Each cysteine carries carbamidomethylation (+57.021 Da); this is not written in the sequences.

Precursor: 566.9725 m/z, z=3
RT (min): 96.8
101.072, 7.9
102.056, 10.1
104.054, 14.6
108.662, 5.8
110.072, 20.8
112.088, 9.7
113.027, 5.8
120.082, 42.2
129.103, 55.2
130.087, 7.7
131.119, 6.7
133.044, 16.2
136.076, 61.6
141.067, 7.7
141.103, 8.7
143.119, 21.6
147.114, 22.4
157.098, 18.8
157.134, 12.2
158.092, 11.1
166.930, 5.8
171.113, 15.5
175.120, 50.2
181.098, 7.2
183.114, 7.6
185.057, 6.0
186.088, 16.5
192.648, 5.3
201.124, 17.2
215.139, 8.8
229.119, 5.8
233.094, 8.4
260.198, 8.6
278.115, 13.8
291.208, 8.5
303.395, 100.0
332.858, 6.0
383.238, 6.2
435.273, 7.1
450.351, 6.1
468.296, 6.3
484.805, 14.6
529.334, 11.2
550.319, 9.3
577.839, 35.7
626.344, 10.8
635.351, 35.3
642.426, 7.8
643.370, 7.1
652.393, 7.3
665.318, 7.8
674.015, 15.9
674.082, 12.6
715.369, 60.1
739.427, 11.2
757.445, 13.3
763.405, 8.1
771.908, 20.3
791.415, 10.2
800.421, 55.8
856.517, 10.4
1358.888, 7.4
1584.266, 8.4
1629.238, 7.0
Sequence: VGLCDGEVLINPTRR (prob. 99%)
Modified residues: only the fixed ones | Formula: C71H123N23O23S | Precursor error: +4.3 ppm | Share of listed intensity explained: 42% | Cleavages seen: 9 of 14 | From protein: polyribonucleotide nucleotidyltransferase (PNPase, Q5U1D1) | Residues: 190-204 | Order taken from the database: G6-E7, N11-R14
Marked peaks:
101.072, 7.9 (?)
102.056, 10.1 (imm. E)
104.054, 14.6 (?)
108.662, 5.8 (?)
110.072, 20.8 (?)
112.088, 9.7 (imm. R-NH3)
113.027, 5.8 (?)
120.082, 42.2 (?)
129.103, 55.2 (a2)
130.087, 7.7 (?)
131.119, 6.7 (?)
133.044, 16.2 (imm. C(cam))
136.076, 61.6 (?)
141.067, 7.7 (?)
141.103, 8.7 (?)
143.119, 21.6 (?)
147.114, 22.4 (?)
157.098, 18.8 (b2)
157.134, 12.2 (?)
158.092, 11.1 (y1-NH3)
166.930, 5.8 (?)
171.113, 15.5 (?)
175.120, 50.2 (y1)
181.098, 7.2 (?)
183.114, 7.6 (?)
185.057, 6.0 (?)
186.088, 16.5 (?)
192.648, 5.3 (?)
201.124, 17.2 (?)
215.139, 8.8 (?)
229.119, 5.8 (?)
233.094, 8.4 (?)
260.198, 8.6 (?)
278.115, 13.8 (?)
291.208, 8.5 (?)
303.395, 100.0 (?)
332.858, 6.0 (?)
383.238, 6.2 (?)
435.273, 7.1 (y7(2+))
450.351, 6.1 (?)
468.296, 6.3 (?)
484.805, 14.6 (y8(2+))
529.334, 11.2 (?)
550.319, 9.3 (?)
577.839, 35.7 (y10(2+))
626.344, 10.8 (y5-NH3)
635.351, 35.3 (y11(2+))
642.426, 7.8 (?)
643.370, 7.1 (y5)
652.393, 7.3 (?)
665.318, 7.8 (?)
674.015, 15.9 (?)
674.082, 12.6 (?)
715.369, 60.1 (y12(2+))
739.427, 11.2 (y6-NH3)
757.445, 13.3 (?)
763.405, 8.1 (y13-NH3(2+))
771.908, 20.3 (y13(2+))
791.415, 10.2 (y14-H2O(2+))
800.421, 55.8 (y14(2+))
856.517, 10.4 (?)
1358.888, 7.4 (?)
1584.266, 8.4 (?)
1629.238, 7.0 (?)

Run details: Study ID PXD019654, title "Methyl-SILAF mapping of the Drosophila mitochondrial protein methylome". This sample is of Drosophila melanogaster origin. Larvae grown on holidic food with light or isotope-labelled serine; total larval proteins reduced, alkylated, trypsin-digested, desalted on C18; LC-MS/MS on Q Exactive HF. Digestion of the proteins employed trypsin. Fragmented by HCD.